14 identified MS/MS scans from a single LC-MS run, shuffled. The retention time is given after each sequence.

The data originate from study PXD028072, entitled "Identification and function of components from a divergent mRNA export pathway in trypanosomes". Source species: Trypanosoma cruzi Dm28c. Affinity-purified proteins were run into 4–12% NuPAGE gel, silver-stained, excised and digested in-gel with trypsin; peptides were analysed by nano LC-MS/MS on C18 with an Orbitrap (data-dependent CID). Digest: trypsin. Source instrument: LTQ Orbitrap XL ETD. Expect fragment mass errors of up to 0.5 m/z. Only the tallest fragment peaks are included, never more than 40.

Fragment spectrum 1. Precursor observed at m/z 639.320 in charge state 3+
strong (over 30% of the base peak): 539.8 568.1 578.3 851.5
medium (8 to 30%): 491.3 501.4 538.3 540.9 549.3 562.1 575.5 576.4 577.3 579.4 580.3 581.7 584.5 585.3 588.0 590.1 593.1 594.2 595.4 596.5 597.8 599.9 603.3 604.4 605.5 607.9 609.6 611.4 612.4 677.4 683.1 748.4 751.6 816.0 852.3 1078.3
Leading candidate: TIAEHNASGTDAAVSSTKR [high, 99%]
Annotation:
491.3 → y(4)
578.3 → y(5)
677.4 → y(6)
748.4 → y(7)
683.1 → y(14)(2+)
751.6 → y(15)(2+)
816.0 → y(16)(2+)
851.5 → y(17)(2+)
568.1 → y(17)(3+)
549.3 → b(11)(2+)
579.4 → y(5)+i
Retention time: 24.6 min

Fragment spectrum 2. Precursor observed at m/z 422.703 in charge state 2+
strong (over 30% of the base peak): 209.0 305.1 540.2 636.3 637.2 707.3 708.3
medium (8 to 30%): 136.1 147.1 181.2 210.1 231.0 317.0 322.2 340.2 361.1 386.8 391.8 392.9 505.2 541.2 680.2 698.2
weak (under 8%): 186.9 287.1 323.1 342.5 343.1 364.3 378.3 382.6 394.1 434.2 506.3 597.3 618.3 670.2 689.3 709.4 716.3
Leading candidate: HAMAEGTK [high, 99%]
Annotation:
147.1 → y(1)
305.1 → y(3)
434.2 → y(4)
505.2 → y(5)
636.3 → y(6)
707.3 → y(7)
209.0 → b(2)
340.2 → b(3)
540.2 → b(5)
597.3 → b(6)
698.2 → b(7)
287.1 → y(3)-H2O
618.3 → y(6)-H2O
689.3 → y(7)-H2O
322.2 → b(3)-H2O
394.1 → b(4)-NH3
181.2 → a(2)
670.2 → a(7)
506.3 → y(5)+i
541.2 → b(5)+i
637.2 → y(6)+i
708.3 → y(7)+i
Retention time: 16.7 min

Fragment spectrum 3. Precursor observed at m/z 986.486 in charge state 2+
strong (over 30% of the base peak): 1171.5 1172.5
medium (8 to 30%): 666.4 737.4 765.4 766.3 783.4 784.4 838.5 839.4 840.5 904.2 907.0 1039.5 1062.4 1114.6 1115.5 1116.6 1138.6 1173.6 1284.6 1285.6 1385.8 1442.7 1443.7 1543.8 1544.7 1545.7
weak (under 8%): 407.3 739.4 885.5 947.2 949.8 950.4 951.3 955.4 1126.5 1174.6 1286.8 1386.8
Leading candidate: GQGWTGTLGFETAC(+57.02)VLFK [high, 99%]
Annotation:
407.3 → y(3)
666.4 → y(5)
737.4 → y(6)
838.5 → y(7)
1114.6 → y(9)
1171.5 → y(10)
1284.6 → y(11)
1385.8 → y(12)
1442.7 → y(13)
1543.8 → y(14)
950.4 → y(8)-NH3
783.4 → b(8)-H2O
1115.5 → y(9)+i
1172.5 → y(10)+i
1285.6 → y(11)+i
1386.8 → y(12)+i
1443.7 → y(13)+i
1544.7 → y(14)+i
Retention time: 68.6 min

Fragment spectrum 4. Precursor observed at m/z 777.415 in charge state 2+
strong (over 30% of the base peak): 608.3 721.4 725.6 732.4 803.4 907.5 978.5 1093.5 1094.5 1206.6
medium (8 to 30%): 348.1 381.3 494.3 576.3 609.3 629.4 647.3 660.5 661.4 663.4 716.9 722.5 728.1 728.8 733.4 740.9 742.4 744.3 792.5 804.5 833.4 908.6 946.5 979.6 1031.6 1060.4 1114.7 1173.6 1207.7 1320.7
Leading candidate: SFLLDADAINLFSK [high, 99%]
Annotation:
381.3 → y(3)
494.3 → y(4)
608.3 → y(5)
721.4 → y(6)
792.5 → y(7)
907.5 → y(8)
978.5 → y(9)
1093.5 → y(10)
1206.6 → y(11)
660.5 → y(12)(2+)
348.1 → b(3)
576.3 → b(5)
647.3 → b(6)
833.4 → b(8)
946.5 → b(9)
1060.4 → b(10)
1173.6 → b(11)
1320.7 → b(12)
629.4 → b(6)-H2O
744.3 → b(7)-H2O
609.3 → y(5)+i
722.5 → y(6)+i
908.6 → y(8)+i
979.6 → y(9)+i
1094.5 → y(10)+i
1207.7 → y(11)+i
Retention time: 72.7 min

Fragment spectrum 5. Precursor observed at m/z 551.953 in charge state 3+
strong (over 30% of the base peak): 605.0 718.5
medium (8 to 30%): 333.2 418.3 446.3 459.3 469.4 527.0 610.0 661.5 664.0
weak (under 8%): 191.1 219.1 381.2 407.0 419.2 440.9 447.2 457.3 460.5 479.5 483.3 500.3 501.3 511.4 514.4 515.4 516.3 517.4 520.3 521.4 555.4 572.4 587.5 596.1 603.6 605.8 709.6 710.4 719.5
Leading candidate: AFNIVGDGNGHIGVGAR [high, 99%]
Annotation:
459.3 → y(5)
572.4 → y(6)
440.9 → y(9)(2+)
469.4 → y(10)(2+)
527.0 → y(11)(2+)
605.0 → y(13)(2+)
661.5 → y(14)(2+)
718.5 → y(15)(2+)
219.1 → b(2)
333.2 → b(3)
446.3 → b(4)
191.1 → a(2)
418.3 → a(4)
447.2 → b(4)+i
460.5 → y(5)+i
Retention time: 44.8 min

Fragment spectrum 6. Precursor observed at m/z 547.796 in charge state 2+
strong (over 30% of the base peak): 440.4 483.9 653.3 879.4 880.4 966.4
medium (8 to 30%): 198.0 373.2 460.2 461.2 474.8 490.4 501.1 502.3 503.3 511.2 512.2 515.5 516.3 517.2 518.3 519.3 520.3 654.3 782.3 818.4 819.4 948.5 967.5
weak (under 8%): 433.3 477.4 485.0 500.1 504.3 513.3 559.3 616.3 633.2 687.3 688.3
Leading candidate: KSPEYTTLR [high, 99%]
Annotation:
490.4 → y(4)
653.3 → y(5)
782.3 → y(6)
879.4 → y(7)
440.4 → y(7)(2+)
966.4 → y(8)
483.9 → y(8)(2+)
948.5 → y(8)-H2O
474.8 → y(8)-H2O(2+)
198.0 → b(2)-H2O
654.3 → y(5)+i
880.4 → y(7)+i
967.5 → y(8)+i
Retention time: 27.8 min

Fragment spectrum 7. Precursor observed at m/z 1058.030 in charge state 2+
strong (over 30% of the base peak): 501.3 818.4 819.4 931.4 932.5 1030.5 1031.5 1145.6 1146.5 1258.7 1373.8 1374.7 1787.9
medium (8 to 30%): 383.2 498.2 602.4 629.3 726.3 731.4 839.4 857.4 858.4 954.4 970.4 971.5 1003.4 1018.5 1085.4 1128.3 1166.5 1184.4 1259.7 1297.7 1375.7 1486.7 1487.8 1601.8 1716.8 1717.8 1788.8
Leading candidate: MPVADDIDLDVLSETPVSAK [high, 99%]
Annotation:
501.3 → y(5)
602.4 → y(6)
731.4 → y(7)
818.4 → y(8)
931.4 → y(9)
1030.5 → y(10)
1145.6 → y(11)
1258.7 → y(12)
1373.8 → y(13)
1486.7 → y(14)
1601.8 → y(15)
1716.8 → y(16)
1787.9 → y(17)
629.3 → b(6)
857.4 → b(8)
970.4 → b(9)
1085.4 → b(10)
1184.4 → b(11)
1297.7 → b(12)
839.4 → b(8)-H2O
1166.5 → b(11)-H2O
819.4 → y(8)+i
858.4 → b(8)+i
932.5 → y(9)+i
1031.5 → y(10)+i
1146.5 → y(11)+i
1259.7 → y(12)+i
1374.7 → y(13)+i
1487.8 → y(14)+i
1717.8 → y(16)+i
1788.8 → y(17)+i
Retention time: 66.2 min

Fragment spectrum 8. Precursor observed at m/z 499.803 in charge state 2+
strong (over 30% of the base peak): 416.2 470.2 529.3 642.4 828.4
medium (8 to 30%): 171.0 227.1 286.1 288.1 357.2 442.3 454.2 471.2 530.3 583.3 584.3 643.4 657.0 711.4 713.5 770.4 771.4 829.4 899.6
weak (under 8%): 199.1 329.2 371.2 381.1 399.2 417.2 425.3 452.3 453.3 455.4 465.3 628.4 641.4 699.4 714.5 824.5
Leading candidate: VADALIQLR [high, 99%]
Annotation:
288.1 → y(2)
416.2 → y(3)
529.3 → y(4)
642.4 → y(5)
713.5 → y(6)
828.4 → y(7)
899.6 → y(8)
171.0 → b(2)
286.1 → b(3)
357.2 → b(4)
470.2 → b(5)
583.3 → b(6)
711.4 → b(7)
824.5 → b(8)
399.2 → y(3)-NH3
452.3 → b(5)-H2O
329.2 → a(4)
442.3 → a(5)
417.2 → y(3)+i
471.2 → b(5)+i
530.3 → y(4)+i
584.3 → b(6)+i
643.4 → y(5)+i
714.5 → y(6)+i
829.4 → y(7)+i
Retention time: 49.0 min

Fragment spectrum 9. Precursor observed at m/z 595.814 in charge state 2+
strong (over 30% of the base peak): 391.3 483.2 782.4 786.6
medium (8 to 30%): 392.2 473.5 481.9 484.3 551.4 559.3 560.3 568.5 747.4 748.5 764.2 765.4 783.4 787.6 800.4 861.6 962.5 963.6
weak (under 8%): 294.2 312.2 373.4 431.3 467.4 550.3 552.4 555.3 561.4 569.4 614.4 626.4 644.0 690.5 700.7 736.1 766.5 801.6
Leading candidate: EVTNGLWPFK [high, 99%]
Annotation:
294.2 → y(2)
391.3 → y(3)
690.5 → y(5)
747.4 → y(6)
861.6 → y(7)
431.3 → y(7)(2+)
962.5 → y(8)
481.9 → y(8)(2+)
614.4 → b(6)
800.4 → b(7)
373.4 → y(3)-H2O
559.3 → y(4)-H2O
312.2 → b(3)-H2O
483.2 → b(5)-H2O
782.4 → b(7)-H2O
392.2 → y(3)+i
748.5 → y(6)+i
801.6 → b(7)+i
963.6 → y(8)+i
Retention time: 59.8 min

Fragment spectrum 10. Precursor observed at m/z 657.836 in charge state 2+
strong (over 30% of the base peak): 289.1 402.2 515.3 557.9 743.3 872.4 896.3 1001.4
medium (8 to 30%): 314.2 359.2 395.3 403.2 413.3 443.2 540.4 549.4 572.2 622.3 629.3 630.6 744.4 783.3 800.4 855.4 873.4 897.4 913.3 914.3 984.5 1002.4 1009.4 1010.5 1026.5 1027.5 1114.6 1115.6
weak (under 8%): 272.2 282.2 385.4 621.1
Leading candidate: AEIEENNIINR [high, 99%]
Annotation:
289.1 → y(2)
402.2 → y(3)
515.3 → y(4)
629.3 → y(5)
743.3 → y(6)
872.4 → y(7)
1001.4 → y(8)
1114.6 → y(9)
557.9 → y(9)(2+)
622.3 → y(10)(2+)
314.2 → b(3)
443.2 → b(4)
572.2 → b(5)
800.4 → b(7)
913.3 → b(8)
1026.5 → b(9)
272.2 → y(2)-NH3
855.4 → y(7)-NH3
984.5 → y(8)-NH3
783.3 → b(7)-NH3
896.3 → b(8)-NH3
1009.4 → b(9)-NH3
403.2 → y(3)+i
744.4 → y(6)+i
873.4 → y(7)+i
897.4 → b(8)-NH3+i
914.3 → b(8)+i
1002.4 → y(8)+i
1010.5 → b(9)-NH3+i
1027.5 → b(9)+i
1115.6 → y(9)+i
Retention time: 39.4 min

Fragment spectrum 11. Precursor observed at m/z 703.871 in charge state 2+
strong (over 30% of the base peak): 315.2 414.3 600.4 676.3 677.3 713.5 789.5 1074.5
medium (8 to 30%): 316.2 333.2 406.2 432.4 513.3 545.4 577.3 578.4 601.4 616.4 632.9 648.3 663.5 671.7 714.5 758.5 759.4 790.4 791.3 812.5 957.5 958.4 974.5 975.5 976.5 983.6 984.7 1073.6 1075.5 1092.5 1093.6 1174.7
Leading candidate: EFM(+15.99)GNVLSVVPAK [high, 99%]
Annotation:
315.2 → y(3)
414.3 → y(4)
513.3 → y(5)
600.4 → y(6)
713.5 → y(7)
812.5 → y(8)
983.6 → y(10)
1092.5 → b(10)
406.2 → b(3)-H2O
577.3 → b(5)-H2O
676.3 → b(6)-H2O
789.5 → b(7)-H2O
975.5 → b(9)-H2O
1074.5 → b(10)-H2O
601.4 → y(6)+i
677.3 → b(6)-H2O+i
714.5 → y(7)+i
984.7 → y(10)+i
1093.6 → b(10)+i
Retention time: 52.3 min

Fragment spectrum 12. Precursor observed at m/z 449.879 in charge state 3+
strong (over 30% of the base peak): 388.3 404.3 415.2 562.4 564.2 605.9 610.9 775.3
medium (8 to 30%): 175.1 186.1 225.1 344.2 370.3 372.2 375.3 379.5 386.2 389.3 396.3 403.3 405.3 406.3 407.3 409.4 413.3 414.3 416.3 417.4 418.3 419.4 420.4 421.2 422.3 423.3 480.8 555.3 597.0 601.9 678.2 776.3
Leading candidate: HSYGKPNGTC(+57.02)AR [high, 99%]
Annotation:
175.1 → y(1)
564.2 → y(5)
678.2 → y(6)
775.3 → y(7)
480.8 → y(9)(2+)
562.4 → y(10)(2+)
605.9 → y(11)(2+)
404.3 → y(11)(3+)
225.1 → b(2)
555.3 → b(5)-H2O
388.3 → y(7)(2+) or b(3)
776.3 → y(7)+i
Retention time: 19.2 min

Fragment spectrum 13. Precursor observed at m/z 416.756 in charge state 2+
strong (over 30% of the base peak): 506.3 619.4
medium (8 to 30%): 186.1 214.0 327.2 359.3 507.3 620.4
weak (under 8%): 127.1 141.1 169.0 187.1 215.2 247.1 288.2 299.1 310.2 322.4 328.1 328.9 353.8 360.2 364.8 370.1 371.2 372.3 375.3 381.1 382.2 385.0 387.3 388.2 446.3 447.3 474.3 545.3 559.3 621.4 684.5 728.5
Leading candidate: NVLFALR [high, 98%]
Annotation:
288.2 → y(2)
359.3 → y(3)
506.3 → y(4)
619.4 → y(5)
214.0 → b(2)
327.2 → b(3)
474.3 → b(4)
545.3 → b(5)
186.1 → a(2)
446.3 → a(4)
360.2 → y(3)+i
507.3 → y(4)+i
620.4 → y(5)+i
Retention time: 52.2 min

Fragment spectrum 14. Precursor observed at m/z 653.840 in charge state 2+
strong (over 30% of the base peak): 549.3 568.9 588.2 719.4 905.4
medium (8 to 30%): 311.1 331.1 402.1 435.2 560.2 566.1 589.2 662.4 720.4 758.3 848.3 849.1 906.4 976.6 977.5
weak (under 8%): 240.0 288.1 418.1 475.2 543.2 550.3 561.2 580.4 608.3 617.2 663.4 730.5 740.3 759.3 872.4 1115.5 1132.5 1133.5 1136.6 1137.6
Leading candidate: GIC(+57.02)AWGLNFLR [high, 99%]
Annotation:
288.1 → y(2)
435.2 → y(3)
549.3 → y(4)
662.4 → y(5)
719.4 → y(6)
905.4 → y(7)
976.6 → y(8)
1136.6 → y(9)
568.9 → y(9)(2+)
331.1 → b(3)
402.1 → b(4)
588.2 → b(5)
758.3 → b(7)
872.4 → b(8)
1132.5 → b(10)
740.3 → b(7)-H2O
1115.5 → b(10)-NH3
617.2 → a(6)
550.3 → y(4)+i
589.2 → b(5)+i
663.4 → y(5)+i
720.4 → y(6)+i
759.3 → b(7)+i
906.4 → y(7)+i
977.5 → y(8)+i
1133.5 → b(10)+i
1137.6 → y(9)+i
Retention time: 66.1 min